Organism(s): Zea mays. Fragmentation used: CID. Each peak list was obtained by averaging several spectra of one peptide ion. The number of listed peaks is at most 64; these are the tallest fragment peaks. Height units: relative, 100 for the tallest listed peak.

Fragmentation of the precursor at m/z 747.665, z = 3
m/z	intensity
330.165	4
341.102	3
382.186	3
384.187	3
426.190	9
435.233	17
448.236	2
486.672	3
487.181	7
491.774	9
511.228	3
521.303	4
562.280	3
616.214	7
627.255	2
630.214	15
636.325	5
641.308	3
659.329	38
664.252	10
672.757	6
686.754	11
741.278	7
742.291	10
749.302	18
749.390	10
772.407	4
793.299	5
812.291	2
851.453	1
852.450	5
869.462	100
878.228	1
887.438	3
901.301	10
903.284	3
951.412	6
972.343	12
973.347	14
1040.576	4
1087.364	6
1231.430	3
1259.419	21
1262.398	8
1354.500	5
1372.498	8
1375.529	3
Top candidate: HMIEDDC(cam)ADN(deam)GIPLPNVN(deam)SK
Confidence: likely
Also possible: HMIEDDC(cam)ADN(deam)GIPLPN(deam)VNSK (long shot)
These differ only in where the modification sits.
Peak annotations, taking the likeliest candidate: y_6++ 330.165; b_3 382.186; int PNVN(deam) 426.190; y_8++ 435.233; y_4 448.236; b_8++ 486.672; y_9++ 491.774; b_4 511.228; int PLPNV 521.303; y_5 562.280; b_11++ 630.214; int PLPNVN(deam) 636.325; y_6-H2O 641.308; y_6 659.329; b_12++ 686.754; b_6 741.278; y_7 772.407; y_8-H2O 851.453; y_8-NH3 852.450; y_8 869.462; b_7 901.301; b_8 972.343; b_8 isotope 973.347; b_9 1087.364; a_11 1231.430; b_11 1259.419; b_12-H2O 1354.500; b_12 1372.498